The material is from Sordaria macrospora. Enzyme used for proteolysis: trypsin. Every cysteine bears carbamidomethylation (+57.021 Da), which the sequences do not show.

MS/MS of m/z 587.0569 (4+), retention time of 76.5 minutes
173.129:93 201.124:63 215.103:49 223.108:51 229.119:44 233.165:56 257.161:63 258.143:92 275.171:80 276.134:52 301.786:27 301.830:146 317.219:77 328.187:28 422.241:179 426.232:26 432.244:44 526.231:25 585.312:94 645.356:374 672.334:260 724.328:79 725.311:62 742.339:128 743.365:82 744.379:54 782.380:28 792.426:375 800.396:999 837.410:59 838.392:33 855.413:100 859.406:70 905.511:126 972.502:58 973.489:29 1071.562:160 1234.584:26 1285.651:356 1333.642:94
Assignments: 275.171 is y2 +QK, 422.241 is y3 +F, 585.312 is y4 +Y, 672.334 is y5 +S, 743.365 is y6 +A, 800.396 is y7 +G, 744.379 is b7, 859.406 is b8 +D, 972.502 is b9 +L, 1071.562 is b10 +V, 1285.651 is b12 +VD, 257.161 is y2-H2O, 258.143 is y2-NH3, 782.380 is y7-H2O, 215.103 is int(DV), 229.119 is int(DL), 276.134 is int(FQ), 328.187 is int(VDL), 526.231 is int(SYFQ)
Interpretation: KTDGKDVDLVVDFIGASYFQK 0.99
Mods: none; Chemical formula: C107H165N25O34; Precursor error: +1.5 ppm; Matched intensity: 57%; Cleavages seen: 11 of 20
Probable co-eluting peptide: SIDNPSGAIIFGGVDLGK/3 at m/z 587.31, with 201.124 is b2, 317.219 is y3, 432.244 is y4, 645.356 is y7, 742.339 is b8, 792.426 is y8, 905.511 is y9